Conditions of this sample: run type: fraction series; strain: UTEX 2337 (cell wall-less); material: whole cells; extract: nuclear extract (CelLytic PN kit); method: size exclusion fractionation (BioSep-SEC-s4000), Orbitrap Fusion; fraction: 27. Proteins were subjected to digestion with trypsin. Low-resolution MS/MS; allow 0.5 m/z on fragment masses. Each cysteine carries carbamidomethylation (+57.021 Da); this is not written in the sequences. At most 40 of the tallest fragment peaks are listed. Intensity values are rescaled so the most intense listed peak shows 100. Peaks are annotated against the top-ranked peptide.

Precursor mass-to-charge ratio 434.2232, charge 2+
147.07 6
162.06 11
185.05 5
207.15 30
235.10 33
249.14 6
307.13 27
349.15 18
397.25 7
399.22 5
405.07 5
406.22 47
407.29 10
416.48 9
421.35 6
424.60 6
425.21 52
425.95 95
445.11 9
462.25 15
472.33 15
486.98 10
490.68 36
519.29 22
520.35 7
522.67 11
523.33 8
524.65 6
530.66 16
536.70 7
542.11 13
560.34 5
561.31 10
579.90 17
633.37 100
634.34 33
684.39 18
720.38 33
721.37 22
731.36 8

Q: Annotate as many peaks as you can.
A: 147.07 y1 | 207.15 a2 | 235.10 b2 | 307.13 y2 | 349.15 b3 | 406.22 y3 | 407.29 y3 isotope | 425.21 parent-H2O^2+ | 462.25 b4 | 519.29 y4 | 520.35 y4 isotope | 561.31 b5 | 633.37 y5 | 634.34 y5 isotope | 720.38 y6 | 721.37 b6

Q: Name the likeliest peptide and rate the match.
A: FSNLVCK - confident

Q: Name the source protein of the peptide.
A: Small ribosomal subunit protein uS13 (RPS18, P49202), residues 41 to 47; number of other genes with the same peptide: 1.

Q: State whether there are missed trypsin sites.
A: Count: 0.